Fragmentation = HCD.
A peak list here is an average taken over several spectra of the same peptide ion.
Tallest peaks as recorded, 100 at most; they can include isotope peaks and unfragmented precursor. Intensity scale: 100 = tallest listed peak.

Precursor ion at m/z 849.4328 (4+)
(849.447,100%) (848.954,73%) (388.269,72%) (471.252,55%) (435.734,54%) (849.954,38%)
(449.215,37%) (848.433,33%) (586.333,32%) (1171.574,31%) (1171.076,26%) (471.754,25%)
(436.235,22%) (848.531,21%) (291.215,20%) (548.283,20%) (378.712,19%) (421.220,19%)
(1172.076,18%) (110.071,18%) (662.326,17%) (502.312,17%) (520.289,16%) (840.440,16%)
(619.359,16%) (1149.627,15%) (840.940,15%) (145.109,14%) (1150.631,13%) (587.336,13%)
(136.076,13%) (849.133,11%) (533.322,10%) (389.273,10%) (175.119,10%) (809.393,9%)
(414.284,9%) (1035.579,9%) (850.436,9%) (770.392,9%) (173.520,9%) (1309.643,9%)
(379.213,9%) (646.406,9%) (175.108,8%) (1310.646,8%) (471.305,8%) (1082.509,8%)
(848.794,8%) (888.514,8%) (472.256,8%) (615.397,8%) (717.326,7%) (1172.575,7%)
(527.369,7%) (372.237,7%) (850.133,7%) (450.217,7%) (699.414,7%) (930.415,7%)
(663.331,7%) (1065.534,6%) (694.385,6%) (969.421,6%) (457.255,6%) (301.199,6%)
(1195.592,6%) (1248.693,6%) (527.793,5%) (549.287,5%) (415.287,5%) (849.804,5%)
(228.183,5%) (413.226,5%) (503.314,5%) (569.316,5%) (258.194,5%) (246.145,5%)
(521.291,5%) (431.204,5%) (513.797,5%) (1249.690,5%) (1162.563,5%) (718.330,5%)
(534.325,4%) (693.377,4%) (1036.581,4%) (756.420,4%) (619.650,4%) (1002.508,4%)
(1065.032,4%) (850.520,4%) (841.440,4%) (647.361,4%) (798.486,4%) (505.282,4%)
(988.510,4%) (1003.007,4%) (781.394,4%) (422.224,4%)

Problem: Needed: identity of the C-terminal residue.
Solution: R, arginine.

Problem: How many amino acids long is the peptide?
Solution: Peptide length = 27 residues.

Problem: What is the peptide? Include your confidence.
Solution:
#1 (+144.10)-VFLDHNALPDTLK(+144.10)VTYDSFC(+57.02)SNGVTHR	very high

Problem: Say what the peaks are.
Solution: 110.071 (imm H), 136.076 (imm Y), 145.109 (cleaved tag), 175.119 (y1), 378.712 (b5^2), 379.213 (b5^2+i), 413.226 (y3), 435.734 (b6^2), 436.235 (int. HNAL), 471.252 (b7^2), 471.754 (b7^2+i), 472.256 (b7^2+2i), 527.793 (b8^2), 569.316 (y5), 619.359 (b4), 699.414 (int. PDTLK(+144.10)), 756.420 (b5), 770.392 (y7), 798.486 (int. PDTLK(+144.10)V), 930.415 (y8), 1065.032 (y17^2), 1065.534 (y17^2+i), 1162.563 (y19-NH3^2), 1171.076 (y19^2), 1171.574 (y19^2+i), 1172.076 (y19^2+2i), 1172.575 (y19^2+3i)